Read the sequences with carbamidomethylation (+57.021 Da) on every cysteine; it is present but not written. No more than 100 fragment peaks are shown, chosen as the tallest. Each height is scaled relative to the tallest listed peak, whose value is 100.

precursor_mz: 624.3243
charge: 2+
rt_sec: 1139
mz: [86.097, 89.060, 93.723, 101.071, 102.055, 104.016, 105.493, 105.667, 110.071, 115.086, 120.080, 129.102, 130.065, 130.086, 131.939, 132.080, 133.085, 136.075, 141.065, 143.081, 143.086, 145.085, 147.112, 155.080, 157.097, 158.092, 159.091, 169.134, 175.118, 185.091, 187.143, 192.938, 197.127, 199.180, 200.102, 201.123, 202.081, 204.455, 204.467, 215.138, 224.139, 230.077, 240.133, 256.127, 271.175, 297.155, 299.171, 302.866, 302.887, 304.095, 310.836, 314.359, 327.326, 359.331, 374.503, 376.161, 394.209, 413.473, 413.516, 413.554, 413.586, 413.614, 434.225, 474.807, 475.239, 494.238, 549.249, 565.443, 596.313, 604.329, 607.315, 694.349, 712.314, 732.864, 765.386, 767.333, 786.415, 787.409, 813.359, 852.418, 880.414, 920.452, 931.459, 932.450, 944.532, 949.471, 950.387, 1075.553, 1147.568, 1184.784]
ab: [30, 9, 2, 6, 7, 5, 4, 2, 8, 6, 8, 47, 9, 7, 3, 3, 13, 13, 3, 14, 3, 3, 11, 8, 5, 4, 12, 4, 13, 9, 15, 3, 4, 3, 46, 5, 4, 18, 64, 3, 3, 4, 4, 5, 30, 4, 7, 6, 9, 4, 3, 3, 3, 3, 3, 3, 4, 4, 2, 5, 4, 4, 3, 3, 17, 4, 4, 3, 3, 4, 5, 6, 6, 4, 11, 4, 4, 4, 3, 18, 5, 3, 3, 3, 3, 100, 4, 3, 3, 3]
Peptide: AAGVPSASITW[+31.9898]R (prob. 0.90)
PTMs: dioxidation on W11; Source protein: Basement membrane-specific heparan sulfate proteoglycan core protein (Hspg2, Q05793); Position in protein: 1978-1989; Taxon: Mus musculus; Measured neutral mass: 1246.634 Da; Residues the ladder does not order: T10-W11
Peaks accounted for:
y(1): 175.12
y(3): 494.24
y(4): 607.32
y(5): 694.35
y(6): 765.39
y(7): 852.42
y(8): 949.47
y(8)^2: 475.24
b(2): 143.08
b(3): 200.10
b(4): 299.17
y(1)-NH3: 158.09
y(2)-NH3: 376.16
y(8)-H2O: 931.46
y(8)-NH3: 932.45
a(2): 115.09
a(4): 271.18
internal-PSA: 256.13
Imm-L/I: 86.10
Imm-W: 159.09

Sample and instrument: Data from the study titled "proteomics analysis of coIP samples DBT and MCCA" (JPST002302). Sample: Mus musculus. Protein digestion was performed with trypsin. Run on Q Exactive, fragmented with HCD.